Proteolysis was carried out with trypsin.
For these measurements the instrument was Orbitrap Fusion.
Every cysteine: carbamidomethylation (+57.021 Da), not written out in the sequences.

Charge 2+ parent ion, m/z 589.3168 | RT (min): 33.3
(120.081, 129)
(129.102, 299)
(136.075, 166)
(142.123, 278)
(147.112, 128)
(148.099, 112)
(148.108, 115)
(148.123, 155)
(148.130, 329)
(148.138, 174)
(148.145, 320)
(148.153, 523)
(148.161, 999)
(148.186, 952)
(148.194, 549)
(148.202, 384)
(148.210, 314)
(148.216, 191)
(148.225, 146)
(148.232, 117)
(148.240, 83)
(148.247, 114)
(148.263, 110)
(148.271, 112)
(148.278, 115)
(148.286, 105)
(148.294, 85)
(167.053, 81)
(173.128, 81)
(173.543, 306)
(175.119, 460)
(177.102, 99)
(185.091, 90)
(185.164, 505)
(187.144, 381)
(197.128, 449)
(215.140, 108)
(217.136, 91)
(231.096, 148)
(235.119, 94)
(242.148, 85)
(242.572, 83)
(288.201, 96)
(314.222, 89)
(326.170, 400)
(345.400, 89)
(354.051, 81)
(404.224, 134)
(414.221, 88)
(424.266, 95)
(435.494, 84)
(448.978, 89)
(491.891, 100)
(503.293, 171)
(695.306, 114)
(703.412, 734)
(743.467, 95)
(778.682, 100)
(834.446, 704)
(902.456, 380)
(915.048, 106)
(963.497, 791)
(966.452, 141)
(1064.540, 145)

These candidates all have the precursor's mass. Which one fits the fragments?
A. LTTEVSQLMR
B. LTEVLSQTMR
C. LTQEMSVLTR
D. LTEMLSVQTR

D, which is LTEMLSVQTR. Ion matches (b and y): 4 for A, 5 for B, 5 for C and 9 for D.

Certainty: 99%
Identified fragments: 175.12 [y1]; 404.22 [y3]; 503.29 [y4]; 703.41 [y6]; 834.45 [y7]; 963.50 [y8]; 1064.54 [y9]; 215.14 [b2]; 902.46 [b8]; 197.13 [b2-H2O]; 326.17 [b3-H2O]; 187.14 [a2]